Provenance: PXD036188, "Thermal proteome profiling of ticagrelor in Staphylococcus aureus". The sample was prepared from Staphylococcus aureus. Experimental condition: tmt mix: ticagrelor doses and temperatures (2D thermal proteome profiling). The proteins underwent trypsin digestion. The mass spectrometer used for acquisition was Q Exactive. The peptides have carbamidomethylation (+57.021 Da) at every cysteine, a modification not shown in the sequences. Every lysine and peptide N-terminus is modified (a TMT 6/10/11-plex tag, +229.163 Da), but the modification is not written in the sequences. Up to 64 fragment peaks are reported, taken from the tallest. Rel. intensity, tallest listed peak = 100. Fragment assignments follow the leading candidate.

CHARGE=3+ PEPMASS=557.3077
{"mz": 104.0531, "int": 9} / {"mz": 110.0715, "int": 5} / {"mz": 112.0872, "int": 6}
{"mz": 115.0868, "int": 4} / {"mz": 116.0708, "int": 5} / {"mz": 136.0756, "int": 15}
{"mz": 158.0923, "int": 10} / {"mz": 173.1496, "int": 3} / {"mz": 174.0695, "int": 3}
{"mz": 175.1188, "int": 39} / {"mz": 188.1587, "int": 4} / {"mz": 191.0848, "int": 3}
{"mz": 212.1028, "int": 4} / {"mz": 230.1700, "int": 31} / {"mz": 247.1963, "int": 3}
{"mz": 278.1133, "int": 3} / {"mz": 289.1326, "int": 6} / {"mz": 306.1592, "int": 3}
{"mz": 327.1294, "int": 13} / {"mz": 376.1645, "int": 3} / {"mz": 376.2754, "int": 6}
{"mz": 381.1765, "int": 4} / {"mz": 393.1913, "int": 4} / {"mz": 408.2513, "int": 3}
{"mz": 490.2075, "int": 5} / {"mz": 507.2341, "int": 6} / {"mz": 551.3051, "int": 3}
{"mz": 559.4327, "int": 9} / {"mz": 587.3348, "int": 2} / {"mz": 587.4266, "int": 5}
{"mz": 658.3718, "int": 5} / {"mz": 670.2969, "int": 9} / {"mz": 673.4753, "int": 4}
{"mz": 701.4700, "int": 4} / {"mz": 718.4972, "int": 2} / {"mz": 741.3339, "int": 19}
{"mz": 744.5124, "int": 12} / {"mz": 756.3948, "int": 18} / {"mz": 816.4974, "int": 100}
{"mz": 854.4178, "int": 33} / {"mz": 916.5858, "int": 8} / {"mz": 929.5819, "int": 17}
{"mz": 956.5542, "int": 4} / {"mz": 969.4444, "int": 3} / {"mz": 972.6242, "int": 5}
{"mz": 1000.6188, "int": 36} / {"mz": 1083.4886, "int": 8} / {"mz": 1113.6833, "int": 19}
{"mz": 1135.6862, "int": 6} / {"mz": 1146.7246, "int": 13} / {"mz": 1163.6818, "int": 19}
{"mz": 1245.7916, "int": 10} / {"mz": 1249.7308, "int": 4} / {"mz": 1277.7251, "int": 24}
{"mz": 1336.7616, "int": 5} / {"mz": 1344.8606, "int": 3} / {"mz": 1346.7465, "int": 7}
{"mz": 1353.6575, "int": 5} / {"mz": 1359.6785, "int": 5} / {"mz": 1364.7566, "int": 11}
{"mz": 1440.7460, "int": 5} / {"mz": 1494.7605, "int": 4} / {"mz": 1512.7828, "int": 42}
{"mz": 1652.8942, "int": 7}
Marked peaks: imm. M = 104.0531; imm. R-NH3 = 112.0872; imm. Y = 136.0756; y1-NH3 = 158.0923; y1 = 175.1188; cleaved tag = 230.1700; internal YN = 278.1133; y2-NH3 = 289.1326; y2 = 306.1592; y3-NH3 = 376.1645; y3 = 393.1913; y4-NH3 = 490.2075; y4 = 507.2341; p-H2O+++ = 551.3051; a1 = 559.4327; b1 = 587.4266; y5 = 670.2969; a2 = 673.4753; b2 = 701.4700; y6 = 741.3339; b3 = 816.4974; y7 = 854.4178; b4 = 929.5819; y8 = 969.4444; a5 = 972.6242; b5 = 1000.6188; y9 = 1083.4886; a6 = 1135.6862; b6 = 1163.6818; a7 = 1249.7308; b7 = 1277.7251; a8 = 1336.7616; b8-H2O = 1346.7465; b8 = 1364.7566
Sequence: KNDIAYNSMR
Certainty: 0.99
Other possibilities: nothing close
Modified residues: only the fixed ones | Molecular formula: C66[13C]8H122N18[15N]2O21S | Share of listed intensity explained: 68% | Bond coverage: 9 of 9 | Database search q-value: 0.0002 | Neutral mass: 1668.901 Da